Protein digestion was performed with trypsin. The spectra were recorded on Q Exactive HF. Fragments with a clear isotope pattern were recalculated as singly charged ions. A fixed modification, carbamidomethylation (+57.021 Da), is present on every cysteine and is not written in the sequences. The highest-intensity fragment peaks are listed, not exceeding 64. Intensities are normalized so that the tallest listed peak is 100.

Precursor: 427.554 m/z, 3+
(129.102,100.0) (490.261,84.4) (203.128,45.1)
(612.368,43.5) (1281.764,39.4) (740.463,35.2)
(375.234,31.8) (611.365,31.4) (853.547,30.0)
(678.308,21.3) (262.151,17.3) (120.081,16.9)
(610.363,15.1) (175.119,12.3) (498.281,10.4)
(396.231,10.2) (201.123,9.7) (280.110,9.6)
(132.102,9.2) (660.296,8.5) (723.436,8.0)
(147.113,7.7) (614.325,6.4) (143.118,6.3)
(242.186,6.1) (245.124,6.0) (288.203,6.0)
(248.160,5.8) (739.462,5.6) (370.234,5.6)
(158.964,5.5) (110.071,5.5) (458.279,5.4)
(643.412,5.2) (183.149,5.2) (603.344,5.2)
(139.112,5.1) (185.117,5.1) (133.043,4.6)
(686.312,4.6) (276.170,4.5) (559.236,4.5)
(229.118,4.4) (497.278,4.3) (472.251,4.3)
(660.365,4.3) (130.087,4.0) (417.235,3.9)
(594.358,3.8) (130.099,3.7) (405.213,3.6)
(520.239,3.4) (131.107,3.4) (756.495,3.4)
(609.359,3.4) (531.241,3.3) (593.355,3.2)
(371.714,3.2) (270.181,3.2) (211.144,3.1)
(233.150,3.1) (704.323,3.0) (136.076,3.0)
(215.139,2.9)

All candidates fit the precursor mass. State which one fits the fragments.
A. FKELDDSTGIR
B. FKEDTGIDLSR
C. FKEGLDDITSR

B fits best.

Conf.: near certain
Peak labels: immonium F = 120.081, y1 = 175.119, y2-NH3 = 245.124, y2 = 262.151, b2 = 276.170, y3 = 375.234, b3 = 405.213, y4-H2O = 472.251, y4 = 490.261, b4 = 520.239, y5 = 603.344, b6-H2O = 660.296, y6 = 660.365, b6 = 678.308